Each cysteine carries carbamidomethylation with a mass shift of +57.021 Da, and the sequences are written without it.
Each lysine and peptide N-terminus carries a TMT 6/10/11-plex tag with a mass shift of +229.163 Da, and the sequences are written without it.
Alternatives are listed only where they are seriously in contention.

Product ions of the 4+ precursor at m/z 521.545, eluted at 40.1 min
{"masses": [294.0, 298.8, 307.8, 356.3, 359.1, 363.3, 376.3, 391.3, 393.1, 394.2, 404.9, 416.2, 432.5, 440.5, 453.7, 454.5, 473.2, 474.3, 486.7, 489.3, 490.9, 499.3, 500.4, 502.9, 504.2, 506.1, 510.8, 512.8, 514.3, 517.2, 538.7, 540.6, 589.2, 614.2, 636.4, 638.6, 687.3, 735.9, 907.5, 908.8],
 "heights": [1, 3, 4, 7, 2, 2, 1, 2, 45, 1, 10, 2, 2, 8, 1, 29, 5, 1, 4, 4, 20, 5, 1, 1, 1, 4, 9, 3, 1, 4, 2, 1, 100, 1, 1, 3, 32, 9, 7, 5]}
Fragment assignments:
440.5	y5++
589.2	y8++
393.1	y8+++
638.6	y9++
687.3	y10++
735.9	y11++
490.9	y11+++
416.2	b2+
404.9	b6++
907.5	b7+
454.5	b7++
499.3	b3-H2O+
489.3	a3+
500.4	b3-H2O+ iso1
What it could be:
1. DATPPPVPAERPSYK (confidence 0.99)
PTMs: only the fixed ones
Chemical formula: C89[13C]8H153N21[15N]2O27
Explained intensity: 80%
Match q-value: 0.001
Precursor neutral mass: 2082.151 Da

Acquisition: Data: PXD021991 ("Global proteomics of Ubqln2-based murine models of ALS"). The study covers Homo sapiens and Mus musculus. Recorded for this sample: material: hippocampus; tmt channels: Ubqln2 knockout and wild type littermates mixed; method: TMT10-plex SPS-MS3, Orbitrap Fusion; fraction: 1. Enzymatic digestion was performed using trypsin. Acquired with CID fragmentation. MS2 resolution: low (0.5 m/z tolerance).